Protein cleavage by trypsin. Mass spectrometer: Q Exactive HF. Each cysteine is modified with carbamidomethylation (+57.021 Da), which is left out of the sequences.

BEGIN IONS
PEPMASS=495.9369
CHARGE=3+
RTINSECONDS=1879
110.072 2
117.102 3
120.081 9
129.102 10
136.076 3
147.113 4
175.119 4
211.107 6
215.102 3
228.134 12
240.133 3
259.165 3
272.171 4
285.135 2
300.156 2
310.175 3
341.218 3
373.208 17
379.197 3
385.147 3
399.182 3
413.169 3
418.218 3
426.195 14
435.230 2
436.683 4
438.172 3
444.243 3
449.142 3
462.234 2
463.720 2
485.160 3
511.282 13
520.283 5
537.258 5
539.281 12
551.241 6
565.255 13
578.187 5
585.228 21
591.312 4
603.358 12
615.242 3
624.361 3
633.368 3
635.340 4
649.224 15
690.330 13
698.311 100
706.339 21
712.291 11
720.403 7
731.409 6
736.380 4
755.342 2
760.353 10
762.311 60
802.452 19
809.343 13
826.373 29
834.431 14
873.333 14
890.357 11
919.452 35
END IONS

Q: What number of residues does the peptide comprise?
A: Number of residues: 13.

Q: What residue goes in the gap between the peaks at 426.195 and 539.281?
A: A difference of 113.086 is observed; it matches leucine or isoleucine (L/I), residue mass 113.084.

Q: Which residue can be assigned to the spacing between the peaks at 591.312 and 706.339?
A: The separation is 115.027, consistent with aspartate (D) at residue mass 115.027.

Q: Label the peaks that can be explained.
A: immonium F = 120.081, y1-H2O = 129.102, y1 = 147.113, b2 = 240.133, y3 = 373.208, b4 = 426.195, y4 = 444.243, a5 = 511.282, b5 = 539.281, y5 = 591.312, b6-NH3 = 635.340, y6 = 706.339, y7 = 834.431

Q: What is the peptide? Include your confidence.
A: [Gln->pyro-Glu]-QKDAIIKDFAPEK 99%

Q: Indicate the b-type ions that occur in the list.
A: b2, b4 and b5.